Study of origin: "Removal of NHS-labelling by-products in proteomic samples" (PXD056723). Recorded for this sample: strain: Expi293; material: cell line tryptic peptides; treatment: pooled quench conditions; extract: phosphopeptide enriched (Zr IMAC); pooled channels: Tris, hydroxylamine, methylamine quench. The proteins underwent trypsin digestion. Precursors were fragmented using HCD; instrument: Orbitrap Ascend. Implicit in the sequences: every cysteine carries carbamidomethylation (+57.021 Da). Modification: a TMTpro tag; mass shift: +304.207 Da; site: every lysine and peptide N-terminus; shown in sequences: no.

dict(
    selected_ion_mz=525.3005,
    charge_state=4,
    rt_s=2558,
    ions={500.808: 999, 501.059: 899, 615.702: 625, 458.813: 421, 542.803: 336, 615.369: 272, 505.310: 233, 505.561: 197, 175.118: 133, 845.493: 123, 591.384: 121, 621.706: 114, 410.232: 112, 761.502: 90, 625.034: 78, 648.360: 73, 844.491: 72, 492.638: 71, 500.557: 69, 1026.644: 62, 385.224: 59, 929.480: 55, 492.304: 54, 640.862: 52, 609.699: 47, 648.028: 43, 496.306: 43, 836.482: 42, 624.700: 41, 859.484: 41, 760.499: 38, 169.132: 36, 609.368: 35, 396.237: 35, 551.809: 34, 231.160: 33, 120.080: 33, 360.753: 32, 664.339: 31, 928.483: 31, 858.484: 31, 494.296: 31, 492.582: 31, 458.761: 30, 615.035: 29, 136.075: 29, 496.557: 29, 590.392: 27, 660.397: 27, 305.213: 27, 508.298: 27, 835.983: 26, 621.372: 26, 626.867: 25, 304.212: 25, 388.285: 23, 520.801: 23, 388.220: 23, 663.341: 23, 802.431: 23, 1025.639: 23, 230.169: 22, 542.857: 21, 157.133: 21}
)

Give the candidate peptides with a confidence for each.
1. RQTEPVS(ph)PVLKR (99%)

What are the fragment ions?
y1	175.118
y2 2+	304.212
y3 2+	360.753
y5 2+	458.813
b1 2+	231.160
b4 2+	410.232
b5 2+	458.761
y2-NH3	590.392
y7-H3PO4 2+	542.857
y8-H3PO4 2+	591.384
b4-NH3	802.431
b7-H3PO4 2+	542.803
b9-H3PO4 2+	640.862
parent-H3PO4 4+	500.808
parent-H2O 4+	520.801
intact tag	305.213
parent-H3PO4 4+ 13C	501.059